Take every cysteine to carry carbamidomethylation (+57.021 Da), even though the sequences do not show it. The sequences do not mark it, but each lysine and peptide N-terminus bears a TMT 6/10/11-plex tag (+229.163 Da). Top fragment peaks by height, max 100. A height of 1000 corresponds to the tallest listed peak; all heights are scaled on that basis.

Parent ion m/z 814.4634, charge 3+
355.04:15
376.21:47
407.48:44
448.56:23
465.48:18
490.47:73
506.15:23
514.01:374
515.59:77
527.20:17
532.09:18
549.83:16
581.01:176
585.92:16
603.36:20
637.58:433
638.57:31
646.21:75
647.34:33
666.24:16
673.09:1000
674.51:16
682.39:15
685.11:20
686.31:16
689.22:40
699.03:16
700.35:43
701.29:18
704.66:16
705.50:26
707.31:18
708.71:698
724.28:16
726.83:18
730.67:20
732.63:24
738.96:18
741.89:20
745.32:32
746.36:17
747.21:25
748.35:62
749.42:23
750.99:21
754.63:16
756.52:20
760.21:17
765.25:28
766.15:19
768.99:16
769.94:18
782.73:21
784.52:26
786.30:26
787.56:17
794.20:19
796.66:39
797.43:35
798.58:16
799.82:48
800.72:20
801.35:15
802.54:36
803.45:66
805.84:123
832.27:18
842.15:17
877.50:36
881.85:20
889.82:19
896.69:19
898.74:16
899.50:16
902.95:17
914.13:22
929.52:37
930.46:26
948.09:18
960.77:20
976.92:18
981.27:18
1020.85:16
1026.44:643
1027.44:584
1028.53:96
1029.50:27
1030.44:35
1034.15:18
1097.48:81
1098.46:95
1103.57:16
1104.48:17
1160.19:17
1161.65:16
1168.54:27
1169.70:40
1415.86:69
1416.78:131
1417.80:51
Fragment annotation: {"y6": 646.21, "y7": 745.32, "y9": 929.52, "y10": 1026.44, "y10^2+": 514.01, "y11": 1097.48, "y12": 1168.54, "b4": 700.35, "b8^2+": 581.01, "b9^2+": 637.58, "b10^2+": 673.09, "b11": 1415.86, "b11^2+": 708.71, "b13^2+ or y16-H2O^2+": 805.84, "y6 13C": 647.34, "b4 13C": 701.29, "y7 13C": 746.36, "y9 13C": 930.46}
Rank 1: FLPLITDMLAAPPSVGVDISR 99%
Calculated monoisotopic mass: 2440.3603 Da
Precursor neutral mass: 2440.368 Da
Order not fixed by the main ion series: F1-L4, I5-M8, P13-S14, G16-R21

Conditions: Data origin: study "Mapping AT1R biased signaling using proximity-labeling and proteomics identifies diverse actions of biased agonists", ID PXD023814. Sample source (organism): Homo sapiens. Sample details: material: cells (streptavidin-enriched proximity-labeled proteins); genotype: doxycycline-inducible AT1R-APEX overexpression; extract: biotin-streptavidin enrichment; method: TMT multiplexed labeling, Orbitrap. The enzyme used for digestion was trypsin. Spectra were acquired by CID fragmentation. Fragments were measured at unit resolution, so match them within 0.5 m/z.